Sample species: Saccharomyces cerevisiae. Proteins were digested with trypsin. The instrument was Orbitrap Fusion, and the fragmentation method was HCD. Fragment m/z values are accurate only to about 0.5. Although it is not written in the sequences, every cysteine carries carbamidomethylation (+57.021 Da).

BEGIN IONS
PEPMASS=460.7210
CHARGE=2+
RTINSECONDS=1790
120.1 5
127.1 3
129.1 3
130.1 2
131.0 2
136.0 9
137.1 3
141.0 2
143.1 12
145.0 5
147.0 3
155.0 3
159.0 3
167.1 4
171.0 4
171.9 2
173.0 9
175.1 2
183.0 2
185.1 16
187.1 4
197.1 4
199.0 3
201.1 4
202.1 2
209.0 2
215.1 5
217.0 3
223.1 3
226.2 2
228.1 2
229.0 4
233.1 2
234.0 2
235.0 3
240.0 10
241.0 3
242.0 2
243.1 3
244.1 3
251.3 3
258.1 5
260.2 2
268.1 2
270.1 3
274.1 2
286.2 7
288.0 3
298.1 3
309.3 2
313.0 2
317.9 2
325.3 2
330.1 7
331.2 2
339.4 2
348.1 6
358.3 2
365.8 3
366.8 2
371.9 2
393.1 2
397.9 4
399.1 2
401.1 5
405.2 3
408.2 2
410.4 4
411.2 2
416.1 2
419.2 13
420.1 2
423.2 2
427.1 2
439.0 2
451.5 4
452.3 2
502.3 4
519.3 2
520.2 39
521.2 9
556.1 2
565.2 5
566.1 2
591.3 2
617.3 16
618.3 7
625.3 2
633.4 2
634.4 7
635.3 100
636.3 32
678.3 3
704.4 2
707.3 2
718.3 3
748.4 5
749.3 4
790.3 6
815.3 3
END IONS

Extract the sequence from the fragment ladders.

Converting the precursor at m/z 460.7210 (2+) to neutral mass gives 919.427 Da.

Starting from water plus a proton (19.018), the y series reads from the C-terminus:
y 185.1: +166.1 = a gap that this step does not resolve
y 348.1: +163.0 = Y
y 419.2: +71.1 = A
y 520.2: +101.0 = T
y 635.3: +115.1 = D
y 748.4: +113.1 = L/I
From: last y ion; to: whole peptide (MH+); difference: 172.0 = a gap (could be A + T, or D + G, in either order)

b ions in order from the N-terminus, measured from a proton (1.007):
b2 173.0: +172.0 = a gap (could be A + T, or D + G, in either order)
b3 286.2: +113.2 = L/I
b4 401.1: +114.9 = D

Combined: [172.0 Da]LDTAY[166.1 Da]. These steps give only the mass of each gap. Mass does not tell L from I, so L stands for either.

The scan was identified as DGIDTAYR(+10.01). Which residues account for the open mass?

DG accounts for the 172.0 gap (calc. 172.048).
R(+10.01) accounts for the 166.1 gap (calc. 166.109).
Whole peptide: calculated 919.427 Da, measured 919.427.

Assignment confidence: 99%
Interpreted peaks: 136.0 (imm. Y), 155.0 (b2-H2O), 167.1 (y1-H2O), 173.0 (b2), 185.1 (y1), 258.1 (a3), 286.2 (b3), 348.1 (y2), 401.1 (b4), 419.2 (y3), 420.1 (y3 isotope), 520.2 (y4), 521.2 (y4 isotope), 617.3 (y5-H2O), 635.3 (y5), 636.3 (y5 isotope), 718.3 (b7-H2O), 748.4 (y6)